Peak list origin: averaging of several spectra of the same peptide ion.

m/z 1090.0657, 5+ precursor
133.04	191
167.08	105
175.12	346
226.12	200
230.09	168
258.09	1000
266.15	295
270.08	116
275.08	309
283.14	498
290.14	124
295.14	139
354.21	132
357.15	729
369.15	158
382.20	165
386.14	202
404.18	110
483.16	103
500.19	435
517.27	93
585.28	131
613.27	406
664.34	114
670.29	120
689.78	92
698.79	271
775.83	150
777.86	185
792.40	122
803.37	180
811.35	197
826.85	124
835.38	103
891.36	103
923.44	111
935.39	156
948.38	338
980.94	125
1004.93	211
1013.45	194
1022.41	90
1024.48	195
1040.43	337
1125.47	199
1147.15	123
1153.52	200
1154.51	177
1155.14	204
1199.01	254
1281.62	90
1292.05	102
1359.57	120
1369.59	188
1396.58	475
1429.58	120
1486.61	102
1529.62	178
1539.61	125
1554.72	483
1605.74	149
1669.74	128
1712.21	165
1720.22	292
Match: PC(cam)VPPSC(cam)HSC(cam)TLPGAC(cam)NIPANVSNC(cam)NWFC(cam)EGSFNGSEKETMQFLNDR
Match probability: 0.90
Formula: C227H341N67O76S7; Monoisotopic mass: 5445.2923 Da; Bond coverage: 21 of 46; Protein: Keratin, type I cuticular Ha1 (KRT31, Q15323); Position in protein: 20-66; Order taken from the database: P1-C2, P4-H8, C10-L12, P13-G14, P19-N34, G35-E37
Annotated peaks: 175.12: y1, 290.14: y2, 404.18: y3, 517.27: y4, 664.34: y5, 792.40: y6, 923.44: y7, 1024.48: y8, 1153.52: y9, 1281.62: y10, 1554.72: y13, 777.86: y13++, 258.09: b2, 357.15: b3, 935.39: b8, 1022.41: b9, 1396.58: b12, 698.79: b12++, 775.83: b14++, 811.35: b15++, 891.36: b16++, 948.38: b17++, 1004.93: b18++, 689.78: b12-H2O++, 230.09: a2, 226.12: PGA internal, 275.08: C(cam)N internal, 283.14: PAN internal, 382.20: PANV internal, 386.14: PGAC(cam) internal, 500.19: PGAC(cam)N internal, 613.27: PGAC(cam)NI internal, 133.04: C(cam) immonium

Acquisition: Sampled organism(s): Homo sapiens. Fragment ions were generated by HCD.